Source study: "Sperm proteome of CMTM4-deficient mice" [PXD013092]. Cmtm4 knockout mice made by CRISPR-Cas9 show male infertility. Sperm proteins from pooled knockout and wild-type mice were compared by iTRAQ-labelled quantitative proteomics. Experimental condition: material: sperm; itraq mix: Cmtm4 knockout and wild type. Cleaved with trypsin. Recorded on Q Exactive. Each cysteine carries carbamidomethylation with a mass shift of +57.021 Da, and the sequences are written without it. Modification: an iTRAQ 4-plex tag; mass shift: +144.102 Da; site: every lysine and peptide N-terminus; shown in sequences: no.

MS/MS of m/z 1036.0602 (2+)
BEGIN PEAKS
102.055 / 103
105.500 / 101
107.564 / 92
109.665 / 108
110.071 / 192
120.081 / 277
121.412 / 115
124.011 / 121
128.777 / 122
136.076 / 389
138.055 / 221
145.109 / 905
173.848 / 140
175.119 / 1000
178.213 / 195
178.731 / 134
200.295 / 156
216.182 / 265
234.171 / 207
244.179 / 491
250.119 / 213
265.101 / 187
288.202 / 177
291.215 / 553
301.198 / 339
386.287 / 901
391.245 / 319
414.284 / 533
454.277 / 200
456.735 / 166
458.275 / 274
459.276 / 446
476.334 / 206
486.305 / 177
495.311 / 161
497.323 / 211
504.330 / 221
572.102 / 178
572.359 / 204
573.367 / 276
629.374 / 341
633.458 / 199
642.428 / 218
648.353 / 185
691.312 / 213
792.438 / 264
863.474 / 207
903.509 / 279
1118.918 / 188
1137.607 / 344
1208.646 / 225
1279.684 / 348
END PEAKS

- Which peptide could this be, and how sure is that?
  VGLTNYAAAYCTGLLLAR
ID confidence: 99%

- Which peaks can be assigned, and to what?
  136.076 [immonium Y], 145.109 [intact tag], 175.119 [y1], 216.182 [a1], 244.179 [b1], 301.198 [b2], 386.287 [a3], 414.284 [b3], 497.323 [b4-H2O], 629.374 [b5], 642.428 [y6], 792.438 [b6], 863.474 [b7], 903.509 [y8], 1137.607 [y10], 1208.646 [y11], 1279.684 [y12]